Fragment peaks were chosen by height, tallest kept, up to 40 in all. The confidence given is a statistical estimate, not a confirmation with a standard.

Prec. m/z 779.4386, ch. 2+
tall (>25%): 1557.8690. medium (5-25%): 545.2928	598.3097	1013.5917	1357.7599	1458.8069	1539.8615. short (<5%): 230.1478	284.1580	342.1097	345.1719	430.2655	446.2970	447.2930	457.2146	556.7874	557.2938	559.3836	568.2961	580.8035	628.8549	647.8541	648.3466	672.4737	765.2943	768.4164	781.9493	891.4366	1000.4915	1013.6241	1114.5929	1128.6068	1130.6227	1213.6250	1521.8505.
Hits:
- VTTKDPDEIITVVK 0.99
Chemical formula: C69H120N16O24
Error: -2.2 ppm
Intensity explained: 84%
Cleavages seen: 9 of 13
Cleavage: one end was not made by the enzyme
Ion assignments: 284.1580 b3-18; 430.2655 b4; 446.2970 y4; 545.2928 b5; 556.7874 b10^2+; 557.2938 b10^2+ iso1; 559.3836 y5; 568.2961 int. PDEII; 598.3097 b11-18^2+; 628.8549 y11^2+; 647.8541 b12-18^2+; 648.3466 b12-17^2+; 672.4737 y6; 1013.5917 y9; 1128.6068 y10; 1213.6250 b11; 1357.7599 y12; 1458.8069 y13; 1557.8690 parent

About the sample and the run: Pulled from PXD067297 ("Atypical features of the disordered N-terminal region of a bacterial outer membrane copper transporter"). The biological material was derived from Caulobacter vibrioides NA1000. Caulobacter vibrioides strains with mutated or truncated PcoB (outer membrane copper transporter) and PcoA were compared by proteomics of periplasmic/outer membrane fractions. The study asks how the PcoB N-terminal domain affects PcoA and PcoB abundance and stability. Sample details: strain: NA1000; medium: PYE. The digesting enzyme was trypsin. The mass spectrometer used for acquisition was timsTOF Pro.